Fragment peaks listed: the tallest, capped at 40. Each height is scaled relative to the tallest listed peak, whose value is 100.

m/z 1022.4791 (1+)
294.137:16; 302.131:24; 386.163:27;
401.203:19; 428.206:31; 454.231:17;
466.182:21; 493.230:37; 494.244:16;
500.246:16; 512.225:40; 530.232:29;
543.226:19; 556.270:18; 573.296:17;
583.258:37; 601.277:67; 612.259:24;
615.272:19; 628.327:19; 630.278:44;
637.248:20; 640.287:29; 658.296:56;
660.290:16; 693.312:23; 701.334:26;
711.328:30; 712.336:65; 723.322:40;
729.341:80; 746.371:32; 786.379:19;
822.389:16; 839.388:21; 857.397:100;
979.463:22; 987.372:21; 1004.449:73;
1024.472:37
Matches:
* LTDAEAQQF 99%
Mass error: +0.2 ppm | Intensity explained: 52% | Backbone bonds with an ion: 6 of 8 | Protein: Xylosyl- and glucuronyltransferase LARGE2 (LARGE2, Q8N3Y3) | Location: 463-471 | Observed mass: 1021.472 Da
Labelled peaks: 294.137 [y2] | 401.203 [b4] | 493.230 [y4] | 512.225 [b5-H2O] | 530.232 [b5] | 583.258 [b6-H2O] | 601.277 [b6] | 693.312 [y6] | 701.334 [a7] | 711.328 [b7-H2O] | 712.336 [b7-NH3] | 729.341 [b7] | 839.388 [b8-H2O] | 857.397 [b8] | 1004.449 [parent-H2O]

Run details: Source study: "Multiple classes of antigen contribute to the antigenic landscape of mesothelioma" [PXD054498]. The sample was taken from Homo sapiens. Sample details: material: pleural effusion cells; clinical group: epithelioid malignant pleural mesothelioma; extract: HLA class I peptides (W6/32 immunoprecipitation). Which protease was used? None; the peptides were measured undigested. Instrument used: Bruker Daltonics timsTOF series.